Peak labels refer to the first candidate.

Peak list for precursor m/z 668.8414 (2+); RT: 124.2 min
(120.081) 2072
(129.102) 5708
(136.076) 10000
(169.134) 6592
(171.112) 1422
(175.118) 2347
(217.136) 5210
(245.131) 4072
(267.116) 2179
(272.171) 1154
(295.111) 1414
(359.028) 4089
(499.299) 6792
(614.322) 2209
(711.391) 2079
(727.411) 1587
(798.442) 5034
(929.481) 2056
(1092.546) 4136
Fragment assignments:
ion	m/z
y1 +R	175.118
y2 +P	272.171
y5 +GVA	499.299
y6 +D	614.322
y7 +I	727.411
y8 +A	798.442
y9 +M	929.481
y10 +Y	1092.546
b2 +LM	245.131
a2	217.136
int VA	171.112
int MY-CO	267.116
int MY	295.111
imm. Y	136.076
Peptide: LMYMAIDGVAPR - 99%
Precursor mass error: +0.2 ppm | Share of listed intensity explained: 71% | Cleavages seen: 8 of 11 | Measured neutral mass: 1335.668 Da | Order not fixed by the main ion series: L1-M2, G8-A10

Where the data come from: Cleavage enzyme: trypsin. MS instrument: Q Exactive.